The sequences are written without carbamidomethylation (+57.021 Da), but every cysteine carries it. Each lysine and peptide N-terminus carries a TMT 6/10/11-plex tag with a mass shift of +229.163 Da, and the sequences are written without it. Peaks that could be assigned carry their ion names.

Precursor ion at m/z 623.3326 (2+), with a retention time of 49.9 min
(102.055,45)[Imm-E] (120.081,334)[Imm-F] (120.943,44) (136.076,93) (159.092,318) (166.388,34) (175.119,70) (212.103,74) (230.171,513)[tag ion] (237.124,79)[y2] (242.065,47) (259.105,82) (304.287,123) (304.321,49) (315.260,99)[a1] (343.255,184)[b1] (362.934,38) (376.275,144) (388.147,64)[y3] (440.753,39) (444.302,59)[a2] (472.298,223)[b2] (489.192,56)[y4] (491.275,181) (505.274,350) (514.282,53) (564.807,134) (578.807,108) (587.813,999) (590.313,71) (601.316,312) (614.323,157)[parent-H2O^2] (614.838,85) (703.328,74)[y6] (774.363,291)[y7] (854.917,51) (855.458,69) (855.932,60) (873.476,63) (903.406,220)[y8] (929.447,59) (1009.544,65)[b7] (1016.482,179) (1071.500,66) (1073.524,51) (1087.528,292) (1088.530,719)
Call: LEATITEFA with a sodium ion in place of a proton (+21.982 Da) (unlocalised) (0.90)
Neutral mass: 1244.651 Da

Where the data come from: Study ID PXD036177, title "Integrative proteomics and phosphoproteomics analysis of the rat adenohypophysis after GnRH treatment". The sample material stems from Rattus norvegicus. Sample details: material: adenohypophysis; multiplexed conditions: negative control and GnRH (gonadorelin) treated. The digestion used trypsin. Recorded with HCD fragmentation (instrument: Q Exactive HF).